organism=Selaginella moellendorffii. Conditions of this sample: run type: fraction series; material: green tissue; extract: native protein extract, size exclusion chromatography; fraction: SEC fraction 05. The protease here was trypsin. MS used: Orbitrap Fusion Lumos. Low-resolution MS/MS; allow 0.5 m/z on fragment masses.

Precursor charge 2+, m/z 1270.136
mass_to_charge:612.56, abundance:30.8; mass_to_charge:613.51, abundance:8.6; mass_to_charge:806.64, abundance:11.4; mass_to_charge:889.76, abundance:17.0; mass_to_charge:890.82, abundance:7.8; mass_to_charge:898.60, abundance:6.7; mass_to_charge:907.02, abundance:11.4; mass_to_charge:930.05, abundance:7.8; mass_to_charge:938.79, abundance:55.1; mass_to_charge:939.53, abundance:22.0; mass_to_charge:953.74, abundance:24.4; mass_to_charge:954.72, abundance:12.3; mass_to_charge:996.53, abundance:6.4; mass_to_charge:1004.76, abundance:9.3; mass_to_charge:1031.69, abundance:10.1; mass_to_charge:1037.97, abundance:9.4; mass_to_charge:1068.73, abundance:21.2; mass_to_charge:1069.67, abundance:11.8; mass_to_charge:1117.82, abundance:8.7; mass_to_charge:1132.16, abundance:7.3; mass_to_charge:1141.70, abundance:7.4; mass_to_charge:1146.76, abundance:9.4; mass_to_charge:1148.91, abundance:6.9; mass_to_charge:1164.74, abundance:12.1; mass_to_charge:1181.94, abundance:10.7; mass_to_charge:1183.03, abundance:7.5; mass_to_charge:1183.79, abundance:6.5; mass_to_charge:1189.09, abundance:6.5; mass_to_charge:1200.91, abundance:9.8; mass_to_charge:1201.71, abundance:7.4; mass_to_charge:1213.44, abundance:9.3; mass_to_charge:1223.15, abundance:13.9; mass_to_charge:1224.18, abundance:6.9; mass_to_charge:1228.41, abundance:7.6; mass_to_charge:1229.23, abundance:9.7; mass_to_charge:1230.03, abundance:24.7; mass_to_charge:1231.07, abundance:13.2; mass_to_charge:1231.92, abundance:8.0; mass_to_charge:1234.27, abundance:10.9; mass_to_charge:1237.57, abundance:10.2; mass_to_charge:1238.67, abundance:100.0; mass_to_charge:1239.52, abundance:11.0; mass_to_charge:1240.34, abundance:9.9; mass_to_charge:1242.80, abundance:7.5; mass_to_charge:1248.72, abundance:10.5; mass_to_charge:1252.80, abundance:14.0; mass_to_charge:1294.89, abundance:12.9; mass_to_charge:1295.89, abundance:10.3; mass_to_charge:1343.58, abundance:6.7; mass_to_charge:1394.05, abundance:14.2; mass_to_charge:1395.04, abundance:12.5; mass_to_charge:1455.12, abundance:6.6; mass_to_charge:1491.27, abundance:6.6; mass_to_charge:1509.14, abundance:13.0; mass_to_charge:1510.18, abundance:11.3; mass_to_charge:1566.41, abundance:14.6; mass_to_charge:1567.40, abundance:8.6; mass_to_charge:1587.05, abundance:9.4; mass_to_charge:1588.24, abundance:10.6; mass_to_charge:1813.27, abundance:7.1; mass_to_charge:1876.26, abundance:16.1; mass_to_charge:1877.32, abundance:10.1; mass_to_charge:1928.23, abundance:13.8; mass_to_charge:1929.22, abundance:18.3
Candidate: VNTSFDGPNVDVLIDM[Oxidation]GHPLLNR (0.99)
Calculated monoisotopic mass: 2538.2537 Da; Explained intensity: 44%; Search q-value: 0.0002; Precursor neutral mass: 2538.257 Da
Fragment ions: y5 612.56, y7 806.64, y8 953.74, y9 1068.73, y10 1181.94, y11 1294.89, y12 1394.05, y13 1509.14, y17 1876.26, y17++ 938.79, b10 1031.69, b11 1146.76, b15 1587.05, b18 1928.23, y10-NH3 1164.74, y5 13C 613.51, y8 13C 954.72, y9 13C 1069.67, y10 13C 1183.03, y11 13C 1295.89, y12 13C 1395.04, y13 13C 1510.18, b15 13C 1588.24, y17 13C 1877.32, b18 13C 1929.22